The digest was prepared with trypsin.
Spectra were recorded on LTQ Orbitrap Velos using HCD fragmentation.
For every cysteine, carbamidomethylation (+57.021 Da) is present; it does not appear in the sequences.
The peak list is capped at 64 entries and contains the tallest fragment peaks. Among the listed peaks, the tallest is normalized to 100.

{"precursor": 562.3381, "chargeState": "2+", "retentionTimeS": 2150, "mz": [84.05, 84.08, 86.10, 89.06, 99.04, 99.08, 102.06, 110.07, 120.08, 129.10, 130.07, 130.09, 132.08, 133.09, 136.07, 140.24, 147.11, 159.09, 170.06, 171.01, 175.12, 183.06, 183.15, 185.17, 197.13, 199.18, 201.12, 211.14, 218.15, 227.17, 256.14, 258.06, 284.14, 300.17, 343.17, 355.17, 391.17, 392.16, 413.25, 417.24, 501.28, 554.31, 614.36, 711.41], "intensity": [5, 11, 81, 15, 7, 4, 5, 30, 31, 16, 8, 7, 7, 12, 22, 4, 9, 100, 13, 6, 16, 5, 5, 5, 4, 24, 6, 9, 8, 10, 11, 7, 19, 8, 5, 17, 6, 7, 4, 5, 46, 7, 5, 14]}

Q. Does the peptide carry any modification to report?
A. No modification to report.

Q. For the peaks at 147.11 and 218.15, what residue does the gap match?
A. The two peaks differ by 71.04; this matches alanine (A), residue mass 71.04.

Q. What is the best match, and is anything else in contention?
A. LLWPLPWAK
Certainty: 0.99

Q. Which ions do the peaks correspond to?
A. 159.09 = immonium W, 86.10 = immonium L/I, 501.28 = y4, 199.18 = a2, 355.17 = int PWA, 129.10 = y1-H2O, 711.41 = y6, 84.08 = immonium K-NH3, 227.17 = b2, 147.11 = y1, 211.14 = int PL, 300.17 = int LW, 218.15 = y2, 130.09 = y1-NH3, 201.12 = y2-NH3, 614.36 = y5, 183.15 = int PL-CO, 413.25 = b3